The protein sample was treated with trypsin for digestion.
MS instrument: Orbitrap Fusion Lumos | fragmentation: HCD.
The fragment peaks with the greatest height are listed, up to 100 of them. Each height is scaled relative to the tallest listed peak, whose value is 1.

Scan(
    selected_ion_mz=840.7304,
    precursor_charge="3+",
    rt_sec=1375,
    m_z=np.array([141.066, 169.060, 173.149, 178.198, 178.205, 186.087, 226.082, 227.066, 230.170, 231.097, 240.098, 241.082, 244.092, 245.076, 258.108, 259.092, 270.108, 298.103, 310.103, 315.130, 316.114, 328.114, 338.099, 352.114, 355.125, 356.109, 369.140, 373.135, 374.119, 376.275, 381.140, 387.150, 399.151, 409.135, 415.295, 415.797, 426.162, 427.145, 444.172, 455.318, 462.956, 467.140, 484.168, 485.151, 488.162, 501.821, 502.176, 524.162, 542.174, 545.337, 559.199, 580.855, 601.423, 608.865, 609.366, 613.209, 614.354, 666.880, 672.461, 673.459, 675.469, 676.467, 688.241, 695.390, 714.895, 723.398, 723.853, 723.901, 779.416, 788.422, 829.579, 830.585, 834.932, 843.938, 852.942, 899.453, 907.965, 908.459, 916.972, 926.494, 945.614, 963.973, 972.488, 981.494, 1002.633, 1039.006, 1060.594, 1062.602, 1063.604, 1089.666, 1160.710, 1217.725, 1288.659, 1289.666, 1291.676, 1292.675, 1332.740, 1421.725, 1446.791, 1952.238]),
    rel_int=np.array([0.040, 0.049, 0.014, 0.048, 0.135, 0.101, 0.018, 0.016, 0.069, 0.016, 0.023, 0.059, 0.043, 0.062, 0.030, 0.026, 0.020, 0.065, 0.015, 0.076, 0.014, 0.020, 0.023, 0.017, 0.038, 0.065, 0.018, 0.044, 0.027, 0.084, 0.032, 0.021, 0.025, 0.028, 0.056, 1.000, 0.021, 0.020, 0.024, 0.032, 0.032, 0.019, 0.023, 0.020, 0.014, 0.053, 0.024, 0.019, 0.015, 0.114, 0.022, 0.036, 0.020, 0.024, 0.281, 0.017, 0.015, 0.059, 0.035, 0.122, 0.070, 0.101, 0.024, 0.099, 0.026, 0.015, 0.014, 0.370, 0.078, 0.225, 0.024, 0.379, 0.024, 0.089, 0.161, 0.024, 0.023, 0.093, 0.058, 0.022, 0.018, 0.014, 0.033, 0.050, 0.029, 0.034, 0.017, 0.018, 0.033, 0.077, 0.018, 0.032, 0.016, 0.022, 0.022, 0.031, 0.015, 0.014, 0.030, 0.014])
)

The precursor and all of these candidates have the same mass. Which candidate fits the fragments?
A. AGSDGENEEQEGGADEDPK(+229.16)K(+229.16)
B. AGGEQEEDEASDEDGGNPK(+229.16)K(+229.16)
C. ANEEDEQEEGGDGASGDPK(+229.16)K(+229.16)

C, ANEEDEQEEGGDGASGDPK(+229.16)K(+229.16). For the b and y ions, the match counts are 4 for A, 7 for B and 27 for C.

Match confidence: 99%
Identified fragments:
- 376.28: y1 +K(+229.16)
- 830.59: y3 +PK(+229.16)
- 415.80: y3++
- 945.61: y4 +D
- 1002.63: y5 +G
- 501.82: y5++
- 1089.67: y6 +S
- 545.34: y6++
- 1160.71: y7 +A
- 580.86: y7++
- 1217.73: y8 +G
- 609.37: y8++
- 1332.74: y9 +D
- 666.88: y9++
- 695.39: y10++ +G
- 1446.79: y11 +G
- 723.90: y11++
- 788.42: y12++ +E
- 852.94: y13++ +E
- 916.97: y14++ +Q
- 981.49: y15++ +E
- 1039.01: y16++ +D
- 186.09: b2 +AN
- 315.13: b3 +E
- 444.17: b4 +E
- 559.20: b5 +D
- 688.24: b6 +E
- 714.90: y11-H2O++
- 779.42: y12-H2O++
- 843.94: y13-H2O++
- 907.97: y14-H2O++
- 908.46: y14-NH3++
- 972.49: y15-H2O++
- 169.06: b2-NH3
- 298.10: b3-NH3
- 426.16: b4-H2O
- 427.15: b4-NH3
- 542.17: b5-NH3
- 226.08: int NE-H2O
- 227.07: int ED-H2O
- 231.10: int EE-CO
- 240.10: int EQ-H2O
- 241.08: int EE-H2O
- 244.09: int NE
- 245.08: int ED
- 258.11: int EQ
- 259.09: int EE
- 270.11: int GDP
- 316.11: int EEG
- 355.13: int NEE-H2O
- 356.11: int EED-H2O
- 369.14: int EQE-H2O
- 373.14: int NEE
- 374.12: int EED
- 387.15: int EQE
- 455.32: int PK(+229.16)
- 488.16: int NEED
- 502.18: int EDEQ
- 230.17: cleaved tag